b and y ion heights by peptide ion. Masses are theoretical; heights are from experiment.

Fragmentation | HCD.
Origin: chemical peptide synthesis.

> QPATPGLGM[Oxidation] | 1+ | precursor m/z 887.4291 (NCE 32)
166.053; 3 (y(1)) | 223.075; 7 (y(2)) | 226.119; 2 (b(2)) | 297.156; 3 (b(3)) | 336.159; 8 (y(3)) |
393.180; 4 (y(4)) | 398.203; 4 (b(4)) | 490.233; 100 (y(5)) | 591.281; 9 (y(6)) | 665.362; 2 (b(7)) |
759.371; 2 (y(8))

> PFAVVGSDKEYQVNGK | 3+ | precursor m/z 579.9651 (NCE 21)
147.113; 4 (y(1)) | 245.128; 30 (b(2)) | 316.166; 16 (b(3)) | 415.234; 17 (b(4)) | 483.256; 7 (y(8)++) |
514.302; 10 (b(5)) | 515.764; 7 (b(10)++) | 612.796; 23 (y(11)++) | 662.331; 40 (y(12)++) | 708.367; 8 (y(6)) |
711.865; 30 (y(13)++) | 747.383; 100 (y(14)++) | 773.383; 3 (b(8)) | 820.918; 44 (y(15)++) | 837.410; 4 (y(7))

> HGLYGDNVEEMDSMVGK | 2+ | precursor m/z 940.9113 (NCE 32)
147.113; 23 (y(1)) | 195.088; 100 (b(2)) | 204.134; 94 (y(2)) | 303.203; 57 (y(3)) | 308.172; 51 (b(3)) |
428.701; 5 (b(8)++) | 434.243; 11 (y(4)) | 471.235; 26 (b(4)) | 493.222; 7 (b(9)++) | 521.275; 32 (y(5)) |
528.257; 9 (b(5)) | 557.744; 14 (b(10)++) | 636.302; 13 (y(6)) | 643.283; 28 (b(6)) | 680.777; 6 (b(12)++) |
724.293; 8 (b(13)++) | 757.326; 19 (b(7)) | 767.343; 14 (y(7)) | 839.348; 5 (b(15)++) | 856.395; 36 (b(8)) |
896.385; 14 (y(8)) | 985.437; 27 (b(9)) | 1025.428; 22 (y(9)) | 1114.480; 37 (b(10)) | 1238.539; 12 (y(11)) |
1245.521; 10 (b(11)) | 1353.566; 6 (y(12)) | 1360.547; 17 (b(12)) | 1410.588; 15 (y(13)) | 1447.579; 20 (b(13)) |
1573.651; 13 (y(14)) | 1578.620; 12 (b(14)) | 1677.688; 9 (b(15)) | 1686.735; 3 (y(15)) | 1743.756; 8 (y(16))

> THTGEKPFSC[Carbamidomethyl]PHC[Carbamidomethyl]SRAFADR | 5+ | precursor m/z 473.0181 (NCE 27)
175.119; 12 (y(1)) | 239.114; 63 (b(2)) | 340.162; 11 (b(3)) | 397.183; 8 (b(4)) | 406.193; 15 (y(10)+++) |
488.547; 13 (y(12)+++) | 491.730; 31 (y(8)++) | 526.226; 30 (b(5)) | 537.570; 28 (y(13)+++) | 560.259; 9 (y(9)++) |
569.921; 100 (y(14)+++) | 608.786; 35 (y(10)++) | 654.321; 14 (b(6)) | 688.801; 11 (y(11)++) | 732.317; 45 (y(12)++) |
805.851; 12 (y(13)++)